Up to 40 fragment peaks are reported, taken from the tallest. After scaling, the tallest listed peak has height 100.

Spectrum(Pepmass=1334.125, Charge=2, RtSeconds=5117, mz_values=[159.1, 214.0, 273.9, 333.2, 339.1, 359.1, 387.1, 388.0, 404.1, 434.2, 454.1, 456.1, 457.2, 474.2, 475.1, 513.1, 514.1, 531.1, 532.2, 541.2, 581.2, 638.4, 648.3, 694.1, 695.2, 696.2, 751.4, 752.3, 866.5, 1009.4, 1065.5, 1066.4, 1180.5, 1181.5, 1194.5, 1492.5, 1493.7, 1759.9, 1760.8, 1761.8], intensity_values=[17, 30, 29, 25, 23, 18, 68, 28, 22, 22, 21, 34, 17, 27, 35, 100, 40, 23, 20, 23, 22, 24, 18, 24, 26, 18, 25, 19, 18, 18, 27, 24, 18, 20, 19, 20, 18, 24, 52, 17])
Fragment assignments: 159.1 = b1, 273.9 = b2, 333.2 = y3, 359.1 = a3, 387.1 = b3, 404.1 = y4, 456.1 = b4-H2O, 474.2 = b4, 475.1 = y5, 513.1 = b5-H2O, 514.1 = b5-H2O 13C, 531.1 = b5, 638.4 = y6, 694.1 = b6, 751.4 = y7, 866.5 = y8, 1065.5 = y10, 1180.5 = y11, 1492.5 = y14, 1493.7 = y14 13C, 1759.9 = y17
Potential peptides:
  (carb)-DDLSGYVDPGLALQDAQDLYAAGEK (0.90)
Modifications: carbamylation on the N-terminus; Chemical formula: C115H175N29O44; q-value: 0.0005; Neutral mass: 2666.235 Da; Stretches of unproven order: V7-D8, P9-L11, A12-Q14, A16-Q17, G23-K25

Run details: The peptides come from proteins digested with trypsin. The spectra were recorded with HCD fragmentation. Fragment m/z values are accurate only to about 0.5.